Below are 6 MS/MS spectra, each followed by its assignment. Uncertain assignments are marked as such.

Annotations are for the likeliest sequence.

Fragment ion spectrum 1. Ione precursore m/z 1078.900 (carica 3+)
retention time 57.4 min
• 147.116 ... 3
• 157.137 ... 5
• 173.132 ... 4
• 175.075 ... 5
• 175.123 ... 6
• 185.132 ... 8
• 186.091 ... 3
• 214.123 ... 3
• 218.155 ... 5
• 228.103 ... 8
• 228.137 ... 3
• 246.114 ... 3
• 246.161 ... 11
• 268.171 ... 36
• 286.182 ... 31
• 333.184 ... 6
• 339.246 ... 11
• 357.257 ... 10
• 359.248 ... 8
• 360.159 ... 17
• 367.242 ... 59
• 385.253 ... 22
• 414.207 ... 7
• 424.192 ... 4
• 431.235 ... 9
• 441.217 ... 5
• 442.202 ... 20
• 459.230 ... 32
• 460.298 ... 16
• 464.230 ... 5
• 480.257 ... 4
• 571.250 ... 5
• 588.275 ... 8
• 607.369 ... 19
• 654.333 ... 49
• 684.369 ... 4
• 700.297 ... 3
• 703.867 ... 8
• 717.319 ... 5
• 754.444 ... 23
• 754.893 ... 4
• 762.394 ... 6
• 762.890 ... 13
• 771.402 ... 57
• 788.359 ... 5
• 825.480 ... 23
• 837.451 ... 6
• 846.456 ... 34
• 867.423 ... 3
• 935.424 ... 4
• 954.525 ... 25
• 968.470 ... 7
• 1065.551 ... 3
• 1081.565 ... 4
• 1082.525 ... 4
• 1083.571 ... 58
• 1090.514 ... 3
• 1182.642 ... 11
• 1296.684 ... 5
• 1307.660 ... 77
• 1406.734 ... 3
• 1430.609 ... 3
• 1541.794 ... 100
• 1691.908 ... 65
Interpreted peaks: 1296.68 y11; 228.14 b2 +(+43.01)-LA; 1065.55 y9-H2O; 771.40 b7-H2O
Assignment: (+43.01)-LAIDYGIKFLETSAKSSANVEEAFFTLAR
Reliability: 0.55
Other contenders: anything else - 0.45

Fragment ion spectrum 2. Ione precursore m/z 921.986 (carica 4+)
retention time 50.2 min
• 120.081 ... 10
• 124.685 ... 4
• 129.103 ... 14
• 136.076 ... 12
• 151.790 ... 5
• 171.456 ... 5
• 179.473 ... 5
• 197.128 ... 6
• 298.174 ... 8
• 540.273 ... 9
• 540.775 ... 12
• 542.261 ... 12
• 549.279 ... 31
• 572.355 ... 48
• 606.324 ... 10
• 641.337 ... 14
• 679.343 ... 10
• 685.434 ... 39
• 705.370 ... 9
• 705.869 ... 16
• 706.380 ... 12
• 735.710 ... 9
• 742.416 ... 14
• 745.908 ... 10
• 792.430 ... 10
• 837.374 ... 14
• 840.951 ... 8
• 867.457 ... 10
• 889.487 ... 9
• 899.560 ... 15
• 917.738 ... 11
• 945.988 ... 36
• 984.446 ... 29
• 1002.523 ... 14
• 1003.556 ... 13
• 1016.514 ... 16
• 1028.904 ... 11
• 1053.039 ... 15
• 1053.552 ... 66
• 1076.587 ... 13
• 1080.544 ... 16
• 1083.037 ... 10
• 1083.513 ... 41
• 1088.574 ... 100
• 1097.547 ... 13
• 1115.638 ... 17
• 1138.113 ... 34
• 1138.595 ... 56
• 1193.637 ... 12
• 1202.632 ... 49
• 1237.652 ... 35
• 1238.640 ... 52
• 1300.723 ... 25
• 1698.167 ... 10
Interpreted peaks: 679.34 y6; 792.43 y7 +I; 1076.59 y10 +GNI; 945.99 y18(2+); 1002.52 y19(2+) +I; 1053.04 y20(2+) +T; 1088.57 y21(2+) +A; 1138.11 y22(2+) +V; 1237.65 y24(2+) +AQ; 742.42 b7; 1097.55 b10 +PEE; 549.28 b10(2+); 641.34 b12(2+) +IA; 705.37 b13(2+) +Q; 840.95 b16(2+) +VAT; 129.10 y1-H2O; 1193.64 y23-NH3(2+); 540.27 b10-H2O(2+); 540.78 b10-NH3(2+); 745.91 b14-H2O(2+); 1053.55 b21-NH3(2+); 197.13 internal-PV; 705.87 b13(2+) M+1
Assignment: QSKPVTTPEEIAQVATISANGDKEIGNIISDAMKK selected as M+1
Reliability: 0.90
Explained intensity: 46%
Bond coverage: 12 of 34

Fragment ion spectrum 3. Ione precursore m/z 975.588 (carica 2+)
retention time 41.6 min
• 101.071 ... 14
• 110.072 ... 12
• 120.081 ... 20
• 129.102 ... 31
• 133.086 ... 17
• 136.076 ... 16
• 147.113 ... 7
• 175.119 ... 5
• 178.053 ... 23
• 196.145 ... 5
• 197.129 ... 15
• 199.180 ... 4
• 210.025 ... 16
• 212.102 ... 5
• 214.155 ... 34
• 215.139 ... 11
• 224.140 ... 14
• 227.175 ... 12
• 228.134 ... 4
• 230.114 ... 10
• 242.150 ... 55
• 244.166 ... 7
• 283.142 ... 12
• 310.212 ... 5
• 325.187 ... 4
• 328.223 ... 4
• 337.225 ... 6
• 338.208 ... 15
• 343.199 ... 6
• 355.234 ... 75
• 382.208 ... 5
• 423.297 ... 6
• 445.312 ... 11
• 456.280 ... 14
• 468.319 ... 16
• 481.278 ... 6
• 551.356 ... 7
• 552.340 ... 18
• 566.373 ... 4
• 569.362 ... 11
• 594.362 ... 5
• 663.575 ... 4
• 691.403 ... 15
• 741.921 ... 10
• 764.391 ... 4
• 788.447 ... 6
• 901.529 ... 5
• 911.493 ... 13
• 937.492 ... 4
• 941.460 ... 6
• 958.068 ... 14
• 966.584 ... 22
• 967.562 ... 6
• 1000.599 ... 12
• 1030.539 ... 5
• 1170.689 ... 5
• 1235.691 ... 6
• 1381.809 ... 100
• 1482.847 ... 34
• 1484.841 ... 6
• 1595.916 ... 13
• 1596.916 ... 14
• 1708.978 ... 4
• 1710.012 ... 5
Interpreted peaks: 147.11 y1 +K; 445.31 y4 +AKV; 788.45 y7 +VED; 901.53 y8 +I; 1000.60 y9 +V; 1170.69 y11 +AV; 1381.81 y13 +PN; 691.40 y13(2+); 1482.85 y14 +T; 741.92 y14(2+); 1595.92 y15 +L; 242.15 b2 +QL; 355.23 b3 +L; 468.32 b4 +L; 569.36 b5 +T; 129.10 y1-H2O; 224.14 b2-H2O; 337.23 b3-H2O; 338.21 b3-NH3; 551.36 b5-H2O; 552.34 b5-NH3; 101.07 a1; 214.16 a2; 966.58 precursor-H2O(2+); 197.13 internal-LT-H2O; 199.18 internal-LL-CO; 212.10 internal-PN; 215.14 internal-LT; 227.18 internal-LL; 310.21 internal-LLT-H2O; 328.22 internal-LLT; 382.21 internal-PNAV; 481.28 internal-PNAVV; 594.36 internal-PNAVVI; 1596.92 y15 M+1
Assignment: QLLLTPNAVVIVEDAKVK
Reliability: 0.99
Explained intensity: 71%
Bond coverage: 10 of 17

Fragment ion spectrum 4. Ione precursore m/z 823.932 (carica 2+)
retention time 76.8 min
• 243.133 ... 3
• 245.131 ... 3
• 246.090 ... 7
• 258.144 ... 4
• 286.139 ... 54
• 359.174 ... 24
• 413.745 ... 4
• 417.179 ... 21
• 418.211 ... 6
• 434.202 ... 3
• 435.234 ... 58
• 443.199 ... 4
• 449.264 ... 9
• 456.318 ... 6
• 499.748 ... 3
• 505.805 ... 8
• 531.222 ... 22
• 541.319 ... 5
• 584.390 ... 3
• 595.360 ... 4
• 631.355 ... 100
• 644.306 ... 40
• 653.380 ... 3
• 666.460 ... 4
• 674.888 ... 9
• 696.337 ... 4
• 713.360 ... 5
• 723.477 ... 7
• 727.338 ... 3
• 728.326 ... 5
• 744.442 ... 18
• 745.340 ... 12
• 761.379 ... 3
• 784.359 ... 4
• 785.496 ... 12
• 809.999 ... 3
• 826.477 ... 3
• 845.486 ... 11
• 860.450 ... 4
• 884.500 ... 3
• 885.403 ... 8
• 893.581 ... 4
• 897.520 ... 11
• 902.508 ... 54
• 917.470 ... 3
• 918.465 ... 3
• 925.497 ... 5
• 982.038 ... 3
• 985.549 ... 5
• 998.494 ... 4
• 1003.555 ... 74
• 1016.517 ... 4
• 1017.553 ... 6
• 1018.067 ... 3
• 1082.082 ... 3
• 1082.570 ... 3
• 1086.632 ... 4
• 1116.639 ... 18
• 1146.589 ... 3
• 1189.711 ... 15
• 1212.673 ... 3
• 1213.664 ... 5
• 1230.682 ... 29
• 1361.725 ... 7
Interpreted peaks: 435.23 y3 +PYR; 631.36 y5 +PV; 744.44 y6 +I; 845.49 y7 +T; 902.51 y8 +G; 1003.56 y9 +T; 1116.64 y10 +L; 1230.68 y11 +N; 1361.73 y12 +M; 286.14 b2 +(+43.01)-EL; 417.18 b3 +M; 531.22 b4 +N; 644.31 b5 +L; 418.21 y3-NH3; 884.50 y8-H2O; 985.55 y9-H2O; 1212.67 y11-H2O; 1213.66 y11-NH3; 727.34 b6-H2O; 728.33 b6-NH3; 784.36 b7-H2O; 998.49 b9-H2O; 258.14 a2; 245.13 internal-LM; 246.09 internal-MN; 359.17 internal-LMN
Assignment: (+43.01)-ELMNLTGTIPVPYR
Reliability: 0.99
Explained intensity: 74%
Bond coverage: 9 of 13

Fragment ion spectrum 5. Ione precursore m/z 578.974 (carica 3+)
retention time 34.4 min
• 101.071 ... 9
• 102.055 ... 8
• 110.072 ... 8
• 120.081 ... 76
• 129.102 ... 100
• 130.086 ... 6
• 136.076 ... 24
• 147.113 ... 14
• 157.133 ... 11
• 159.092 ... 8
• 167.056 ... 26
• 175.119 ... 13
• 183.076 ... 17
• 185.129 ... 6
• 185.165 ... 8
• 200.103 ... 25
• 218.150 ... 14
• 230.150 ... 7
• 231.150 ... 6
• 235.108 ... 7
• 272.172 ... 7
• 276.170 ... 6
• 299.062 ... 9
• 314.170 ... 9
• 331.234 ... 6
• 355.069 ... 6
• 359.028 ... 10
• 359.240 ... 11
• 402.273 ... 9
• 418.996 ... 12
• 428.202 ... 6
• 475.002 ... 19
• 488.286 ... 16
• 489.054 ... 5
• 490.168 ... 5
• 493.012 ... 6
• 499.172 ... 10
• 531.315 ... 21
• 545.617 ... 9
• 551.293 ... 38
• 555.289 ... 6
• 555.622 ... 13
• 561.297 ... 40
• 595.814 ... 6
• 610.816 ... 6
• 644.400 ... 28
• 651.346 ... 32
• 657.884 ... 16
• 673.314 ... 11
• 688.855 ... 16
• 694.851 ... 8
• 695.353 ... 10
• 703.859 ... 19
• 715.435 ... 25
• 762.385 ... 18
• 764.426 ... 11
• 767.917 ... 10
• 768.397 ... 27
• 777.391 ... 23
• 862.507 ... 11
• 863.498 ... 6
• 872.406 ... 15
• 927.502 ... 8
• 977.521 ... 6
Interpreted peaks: 147.11 y1 +K; 218.15 y2 +A; 331.23 y3 +L; 402.27 y4 +A; 531.32 y5 +E; 644.40 y6 +L; 715.44 y7 +A; 862.51 y8 +F; 977.52 y9 +D; 767.92 y14(2+); 200.10 b2 +AQ; 872.41 b8; 129.10 y1-H2O; 130.09 y1-NH3; 183.08 b2-NH3; 428.20 b8-NH3(2+); 314.17 internal-ALE; 101.07 imm Q; 102.06 imm E; 120.08 imm F
Assignment: AQTKEQADFALEALAK selected as M+1
Reliability: 0.90
Explained intensity: 42%
Bond coverage: 10 of 15

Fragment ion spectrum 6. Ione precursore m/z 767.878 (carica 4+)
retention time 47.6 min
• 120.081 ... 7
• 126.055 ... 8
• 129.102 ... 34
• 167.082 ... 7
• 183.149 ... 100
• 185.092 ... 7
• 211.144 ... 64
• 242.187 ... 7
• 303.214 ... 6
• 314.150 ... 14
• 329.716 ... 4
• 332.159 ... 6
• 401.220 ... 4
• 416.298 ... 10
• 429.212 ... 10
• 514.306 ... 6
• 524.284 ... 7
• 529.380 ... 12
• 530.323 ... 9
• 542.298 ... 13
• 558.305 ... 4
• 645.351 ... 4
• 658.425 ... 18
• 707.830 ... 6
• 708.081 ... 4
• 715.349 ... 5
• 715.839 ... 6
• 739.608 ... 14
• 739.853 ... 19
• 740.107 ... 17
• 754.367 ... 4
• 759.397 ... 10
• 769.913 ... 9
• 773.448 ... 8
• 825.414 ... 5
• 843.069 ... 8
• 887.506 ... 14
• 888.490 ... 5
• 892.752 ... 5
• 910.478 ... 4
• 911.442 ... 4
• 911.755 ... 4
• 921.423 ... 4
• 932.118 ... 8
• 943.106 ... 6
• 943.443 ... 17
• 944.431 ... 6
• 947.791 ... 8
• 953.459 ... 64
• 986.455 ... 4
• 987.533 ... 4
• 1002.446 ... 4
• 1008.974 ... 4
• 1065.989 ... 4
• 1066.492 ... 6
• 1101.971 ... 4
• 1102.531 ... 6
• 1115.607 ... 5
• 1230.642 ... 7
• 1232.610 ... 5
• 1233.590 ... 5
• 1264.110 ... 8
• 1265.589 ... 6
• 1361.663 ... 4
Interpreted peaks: 303.21 y2 +RK; 416.30 y3 +I; 529.38 y4 +L; 658.43 y5 +E; 329.72 y5(2+); 773.45 y6 +D; 887.51 y7 +N; 1115.61 y9 +EV; 558.31 y9(2+); 1230.64 y10 +D; 1361.66 y11 +M; 1065.99 y17(2+); 1264.11 y21(2+); 843.07 y21(3+); 953.46 y24(3+) +PSF; 739.61 y25(4+) +P; 211.14 b2 +LP; 542.30 b5 +PSF; 129.10 y1-H2O; 524.28 b5-H2O; 183.15 a2; 514.31 a5; 167.08 internal-PS-H2O; 185.09 internal-PS; 314.15 internal-PSF-H2O; 332.16 internal-PSF; 429.21 internal-PPSF; 120.08 imm F; 739.85 y25(4+) M+1; 740.11 y25(4+) M+2; 1066.49 y17(2+) M+1
Assignment: LPPSFPGNKDELM(+15.99)QHMDEVNDELIRK
Reliability: 0.80
Other contenders: LPPSFPGNKDELMQHM(+15.99)DEVNDELIRK - 0.10
Positional isomers that this scan does not fully resolve.

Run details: The material is from Homo sapiens. Enzymatic digestion was performed using trypsin. The fragments were produced by HCD.